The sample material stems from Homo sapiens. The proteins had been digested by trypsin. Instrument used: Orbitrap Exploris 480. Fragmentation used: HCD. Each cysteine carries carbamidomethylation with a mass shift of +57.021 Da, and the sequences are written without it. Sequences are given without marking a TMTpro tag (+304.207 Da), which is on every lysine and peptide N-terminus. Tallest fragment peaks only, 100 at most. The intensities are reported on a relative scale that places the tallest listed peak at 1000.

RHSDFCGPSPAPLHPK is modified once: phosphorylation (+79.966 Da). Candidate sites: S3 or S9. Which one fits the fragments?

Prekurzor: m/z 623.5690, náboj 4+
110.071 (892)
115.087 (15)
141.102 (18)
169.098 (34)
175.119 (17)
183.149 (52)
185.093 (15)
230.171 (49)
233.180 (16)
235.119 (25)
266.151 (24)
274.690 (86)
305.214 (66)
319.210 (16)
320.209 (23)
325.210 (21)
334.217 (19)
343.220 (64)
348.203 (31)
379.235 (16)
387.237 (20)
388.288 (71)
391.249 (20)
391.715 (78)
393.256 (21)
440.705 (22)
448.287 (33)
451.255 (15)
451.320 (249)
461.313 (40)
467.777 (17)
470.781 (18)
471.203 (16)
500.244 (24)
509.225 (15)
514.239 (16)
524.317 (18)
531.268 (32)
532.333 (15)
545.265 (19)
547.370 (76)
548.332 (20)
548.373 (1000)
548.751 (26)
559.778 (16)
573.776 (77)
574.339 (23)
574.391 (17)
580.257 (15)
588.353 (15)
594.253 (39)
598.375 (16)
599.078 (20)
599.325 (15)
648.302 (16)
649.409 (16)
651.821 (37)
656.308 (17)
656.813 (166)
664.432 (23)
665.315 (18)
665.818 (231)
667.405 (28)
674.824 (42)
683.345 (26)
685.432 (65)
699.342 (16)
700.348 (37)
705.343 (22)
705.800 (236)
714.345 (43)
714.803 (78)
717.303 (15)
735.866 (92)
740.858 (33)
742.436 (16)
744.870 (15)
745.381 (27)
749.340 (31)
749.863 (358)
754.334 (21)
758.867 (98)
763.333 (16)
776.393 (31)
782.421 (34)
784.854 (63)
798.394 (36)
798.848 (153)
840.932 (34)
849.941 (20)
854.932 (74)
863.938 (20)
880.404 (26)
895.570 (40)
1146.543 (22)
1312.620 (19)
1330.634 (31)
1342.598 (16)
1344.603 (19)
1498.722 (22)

Modified at S3: RHS[+79.9663]DFCGPSPAPLHPK. b4^2 at 440.705, b6^2 at 594.253 and b4 at 880.404 will fit S3 but will not fit S9.

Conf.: very high, 99%
Peak annotations:
y2: 548.373
imm H: 110.071
b11-H3PO4^2: 749.863
y1: 451.320
b9-H2O^2: 705.800
b9-H3PO4^2: 665.818
b11^2: 798.848
y2^2: 274.690
b9^2: 714.803
b4-H3PO4^2: 391.715
b7-H3PO4^2: 573.776
b13-H3PO4^2: 854.932
whole tag: 305.214
y3: 685.432
y3^2: 343.220
b10-H3PO4^2: 714.345
b1: 461.313
y5: 895.570
b6^2: 594.253
b12-H3PO4^2: 798.394
int. PA: 169.098
b4-H3PO4: 782.421
y5^2: 448.287
int. PLH: 348.203
b9-H3PO4: 1330.634
b4: 880.404
int. HP: 235.119
int. PAP: 266.151
b7-H3PO4: 1146.543
b11-H3PO4: 1498.722
b4^2: 440.705
b10-H2O^2: 754.334
y4-NH3^2: 391.249
precursor-H3PO4^4: 599.078
b6-H3PO4^2: 545.265
int. PA-CO: 141.102
b2: 598.375
b10^2: 763.333
int. PAPL: 379.235
b5^2: 514.239
b10^3: 509.225
precursor-H3PO4^4+i: 599.325
y7^2: 532.333
int. PS: 185.093